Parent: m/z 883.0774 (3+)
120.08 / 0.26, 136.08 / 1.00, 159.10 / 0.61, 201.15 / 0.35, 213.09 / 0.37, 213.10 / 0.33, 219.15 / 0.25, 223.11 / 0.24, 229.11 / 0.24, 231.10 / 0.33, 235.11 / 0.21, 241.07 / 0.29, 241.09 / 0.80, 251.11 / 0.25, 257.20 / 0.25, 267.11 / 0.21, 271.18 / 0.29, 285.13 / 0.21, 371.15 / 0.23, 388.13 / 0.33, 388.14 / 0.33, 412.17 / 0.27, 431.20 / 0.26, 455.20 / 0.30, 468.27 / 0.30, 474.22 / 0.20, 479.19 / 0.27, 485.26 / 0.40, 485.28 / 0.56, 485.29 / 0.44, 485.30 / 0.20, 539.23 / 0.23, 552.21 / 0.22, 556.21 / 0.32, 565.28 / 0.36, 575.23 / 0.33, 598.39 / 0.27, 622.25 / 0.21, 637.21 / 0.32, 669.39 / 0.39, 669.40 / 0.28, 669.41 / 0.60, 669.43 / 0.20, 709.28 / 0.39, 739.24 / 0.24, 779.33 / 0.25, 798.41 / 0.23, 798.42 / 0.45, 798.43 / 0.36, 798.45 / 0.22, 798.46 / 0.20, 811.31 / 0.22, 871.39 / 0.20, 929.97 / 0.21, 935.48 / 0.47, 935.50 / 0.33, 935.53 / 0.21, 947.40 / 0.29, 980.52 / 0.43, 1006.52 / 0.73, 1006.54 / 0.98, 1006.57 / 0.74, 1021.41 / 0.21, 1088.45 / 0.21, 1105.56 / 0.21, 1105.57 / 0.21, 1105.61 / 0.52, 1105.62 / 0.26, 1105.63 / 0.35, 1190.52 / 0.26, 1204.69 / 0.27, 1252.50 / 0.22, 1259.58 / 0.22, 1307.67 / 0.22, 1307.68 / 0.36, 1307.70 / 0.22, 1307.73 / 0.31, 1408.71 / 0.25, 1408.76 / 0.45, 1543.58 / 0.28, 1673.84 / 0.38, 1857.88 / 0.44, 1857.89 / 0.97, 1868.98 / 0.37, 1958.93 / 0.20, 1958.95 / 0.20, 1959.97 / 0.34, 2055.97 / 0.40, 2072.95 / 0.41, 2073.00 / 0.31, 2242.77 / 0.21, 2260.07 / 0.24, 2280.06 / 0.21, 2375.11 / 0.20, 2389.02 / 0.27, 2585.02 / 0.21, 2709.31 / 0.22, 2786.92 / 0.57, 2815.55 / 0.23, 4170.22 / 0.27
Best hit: EEEWNTGETYTCVVAHEALPNRV
Conf.: 99%
Could also be: none
Modifications: none | Error: +3.1 ppm | Share of listed intensity explained: 22% | Cleavages seen: 13 of 22 | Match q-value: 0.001 | From protein: Immunoglobulin heavy constant mu (IGHM, P01871) | Location: 402-424 | Taxon: Homo sapiens | Measured neutral mass: 2646.210 Da
Identified fragments:
136.08,Imm-Y
231.10,a2
388.14,b3
485.29,y4
556.21,b4-H2O
669.40,y6
798.45,y7
929.97,y17++
935.50,y8
1006.54,y9
1105.61,y10
1204.69,y11
1259.58,y22++
1307.68,y12
1408.76,y13
1959.97,y18
2055.97,y19-H2O
2260.07,y20

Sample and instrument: The material is from Homo sapiens. Recorded for this sample: run type: fraction series; strain: IHW09072; material: HLA-homozygous B lymphoblastoid cells; medium: RPMI with 15% fetal bovine serum and sodium pyruvate; extract: HLA-DQ-bound peptides (SPVL3 antibody affinity eluate); fraction: RP-HPLC fraction 23. Proteolytic digestion was not part of the sample preparation. The data come from TripleTOF 5600.